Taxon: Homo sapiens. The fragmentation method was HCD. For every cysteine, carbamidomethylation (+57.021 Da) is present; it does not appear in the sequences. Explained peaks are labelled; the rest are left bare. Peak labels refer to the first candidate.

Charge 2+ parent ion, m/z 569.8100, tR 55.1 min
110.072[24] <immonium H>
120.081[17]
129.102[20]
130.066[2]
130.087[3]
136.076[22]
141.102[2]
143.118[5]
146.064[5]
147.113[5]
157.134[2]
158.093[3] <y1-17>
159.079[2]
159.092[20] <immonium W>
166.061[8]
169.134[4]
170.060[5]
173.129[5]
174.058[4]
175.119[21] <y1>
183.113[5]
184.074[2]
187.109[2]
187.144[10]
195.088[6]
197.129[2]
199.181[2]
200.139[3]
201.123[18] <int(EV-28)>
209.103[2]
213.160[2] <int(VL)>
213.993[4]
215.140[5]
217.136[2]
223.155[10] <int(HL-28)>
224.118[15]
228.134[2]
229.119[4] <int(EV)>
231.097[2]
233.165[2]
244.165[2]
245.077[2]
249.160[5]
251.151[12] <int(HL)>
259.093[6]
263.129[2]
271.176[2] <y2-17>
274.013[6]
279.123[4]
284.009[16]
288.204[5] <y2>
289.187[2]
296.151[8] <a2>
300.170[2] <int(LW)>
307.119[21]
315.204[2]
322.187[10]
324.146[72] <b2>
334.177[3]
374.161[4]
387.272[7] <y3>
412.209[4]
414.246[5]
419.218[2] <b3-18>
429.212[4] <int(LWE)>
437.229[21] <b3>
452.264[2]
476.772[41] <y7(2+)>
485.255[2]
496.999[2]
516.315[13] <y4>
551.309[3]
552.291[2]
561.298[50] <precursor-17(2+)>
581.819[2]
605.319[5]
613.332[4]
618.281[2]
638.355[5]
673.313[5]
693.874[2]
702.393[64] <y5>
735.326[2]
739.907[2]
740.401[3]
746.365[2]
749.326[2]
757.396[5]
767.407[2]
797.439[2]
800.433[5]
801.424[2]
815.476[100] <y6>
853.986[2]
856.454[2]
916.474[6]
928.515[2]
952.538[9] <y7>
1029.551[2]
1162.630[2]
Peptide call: WHLWEVLR (prob. 0.99)
Modifications: none | Formula: C56H79N15O11 | Calculated monoisotopic mass: 1137.6083 Da | Precursor error: -2.5 ppm | Bonds covered: 7 of 7 | Source protein: Nuclear pore complex protein Nup98-Nup96 (NUP98, P52948) | Location: 1526-1533 | Taxon: Homo sapiens | Observed mass: 1137.605 Da | Order taken from the database: none